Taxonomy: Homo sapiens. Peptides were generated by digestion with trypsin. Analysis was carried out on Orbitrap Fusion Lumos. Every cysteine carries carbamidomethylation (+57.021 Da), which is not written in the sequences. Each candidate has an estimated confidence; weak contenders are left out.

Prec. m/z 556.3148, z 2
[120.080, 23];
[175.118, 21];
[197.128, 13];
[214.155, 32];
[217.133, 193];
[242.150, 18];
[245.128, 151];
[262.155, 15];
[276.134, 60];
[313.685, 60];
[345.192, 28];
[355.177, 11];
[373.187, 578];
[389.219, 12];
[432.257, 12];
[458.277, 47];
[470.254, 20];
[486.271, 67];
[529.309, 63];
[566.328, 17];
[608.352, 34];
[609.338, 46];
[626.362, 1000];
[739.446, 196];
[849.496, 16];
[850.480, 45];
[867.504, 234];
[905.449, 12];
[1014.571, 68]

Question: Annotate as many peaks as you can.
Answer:
175.118 y1
432.257 y4
529.309 y5
626.362 y6
313.685 y6++
739.446 y7
867.504 y8
1014.571 y9
245.128 b2
373.187 b3
486.271 b4
608.352 y6-H2O
609.338 y6-NH3
849.496 y8-H2O
850.480 y8-NH3
355.177 b3-H2O
217.133 a2
345.192 a3
458.277 a4
214.155 QI-CO internal
242.150 QI internal
276.134 FQ internal
389.219 FQI internal
120.080 imm. F

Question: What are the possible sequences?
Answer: PFQIPPGSLR
How sure: 99%

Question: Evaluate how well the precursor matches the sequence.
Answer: The mass error is -3.2 ppm, as the calculated m/z is 556.3166.

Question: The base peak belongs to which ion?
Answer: What appears at m/z 626.362 is y6, namely the last 6 residues (PPGSLR), charge 1+.